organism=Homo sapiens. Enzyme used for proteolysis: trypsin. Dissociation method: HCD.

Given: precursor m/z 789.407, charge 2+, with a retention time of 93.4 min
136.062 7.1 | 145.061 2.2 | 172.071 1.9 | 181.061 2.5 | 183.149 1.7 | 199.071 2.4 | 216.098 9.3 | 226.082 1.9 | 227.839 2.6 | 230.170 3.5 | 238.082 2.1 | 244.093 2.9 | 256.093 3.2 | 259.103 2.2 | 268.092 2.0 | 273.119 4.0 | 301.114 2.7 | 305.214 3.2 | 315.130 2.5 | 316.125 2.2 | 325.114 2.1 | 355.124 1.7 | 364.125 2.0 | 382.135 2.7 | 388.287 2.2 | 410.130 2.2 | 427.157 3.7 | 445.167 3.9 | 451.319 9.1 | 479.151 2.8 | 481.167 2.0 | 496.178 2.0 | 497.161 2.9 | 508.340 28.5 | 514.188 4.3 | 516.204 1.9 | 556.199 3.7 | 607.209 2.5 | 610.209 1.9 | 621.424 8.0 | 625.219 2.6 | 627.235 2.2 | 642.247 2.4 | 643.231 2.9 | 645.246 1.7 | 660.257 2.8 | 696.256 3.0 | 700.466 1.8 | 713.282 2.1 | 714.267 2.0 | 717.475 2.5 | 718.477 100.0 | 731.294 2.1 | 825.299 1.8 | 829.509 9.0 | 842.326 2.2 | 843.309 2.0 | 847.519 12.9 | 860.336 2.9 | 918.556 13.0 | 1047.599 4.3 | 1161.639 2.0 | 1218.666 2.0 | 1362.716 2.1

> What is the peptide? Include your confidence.
1. SQGSGNEAEPLGK[+304.2071] (99%)

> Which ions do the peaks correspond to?
145.061 is int GS | 172.071 is int GN | 199.071 is b2-NH3 | 216.098 is b2 | 226.082 is int NE-H2O | 244.093 is int NE | 256.093 is b3-NH3 | 259.103 is int SGN | 273.119 is b3 | 301.114 is int GNE | 305.214 is intact tag | 315.130 is int NEA | 316.125 is int GSGN | 451.319 is y1 | 508.340 is y2 | 514.188 is b6-NH3 | 621.424 is y3 | 642.247 is b7-H2O | 643.231 is b7-NH3 | 660.257 is b7 | 700.466 is y4-H2O | 713.282 is b8-H2O | 714.267 is b8-NH3 | 718.477 is y4 | 731.294 is b8 | 829.509 is y5-H2O | 842.326 is b9-H2O | 843.309 is b9-NH3 | 847.519 is y5 | 860.336 is b9 | 918.556 is y6 | 1047.599 is y7 | 1161.639 is y8 | 1218.666 is y9 | 1362.716 is y11

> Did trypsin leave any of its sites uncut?
No missed sites.

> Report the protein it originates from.
SPATS2-like protein (SPATS2L, Q9NUQ6), residues 452 to 464.

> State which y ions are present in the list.
y1, y2, y3, y4, y5, y6, y7, y8, y9 and y11.